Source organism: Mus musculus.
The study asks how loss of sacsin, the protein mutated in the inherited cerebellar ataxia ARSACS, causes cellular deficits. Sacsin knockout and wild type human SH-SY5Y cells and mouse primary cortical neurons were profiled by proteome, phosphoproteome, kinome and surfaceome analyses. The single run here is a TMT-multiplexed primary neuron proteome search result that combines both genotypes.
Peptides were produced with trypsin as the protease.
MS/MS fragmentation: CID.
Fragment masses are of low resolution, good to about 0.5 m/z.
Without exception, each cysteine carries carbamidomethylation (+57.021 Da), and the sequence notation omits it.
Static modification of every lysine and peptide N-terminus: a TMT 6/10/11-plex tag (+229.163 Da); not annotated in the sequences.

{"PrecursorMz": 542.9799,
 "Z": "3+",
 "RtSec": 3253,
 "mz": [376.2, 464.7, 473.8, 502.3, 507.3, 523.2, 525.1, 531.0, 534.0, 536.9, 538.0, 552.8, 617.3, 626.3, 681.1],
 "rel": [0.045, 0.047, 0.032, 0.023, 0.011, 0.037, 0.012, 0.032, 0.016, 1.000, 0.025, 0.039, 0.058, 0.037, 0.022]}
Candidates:
- AFPTQTAGTFK: 90%
Mass error: -0.3 ppm
Intensity explained: 92%
Bond coverage: 4 of 10
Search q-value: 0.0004
Source protein: BAR/IMD domain-containing adapter protein 2 (Baiap2, Q8BKX1)
Residues the ladder does not order: A1-A7
Annotated peaks: 376.2 = y1+, 464.7 = b7-H2O++, 473.8 = b7++, 502.3 = b8++, 523.2 = y2+, 536.9 = parent-H2O+++, 552.8 = b9++, 617.3 = b10-H2O++, 626.3 = b10++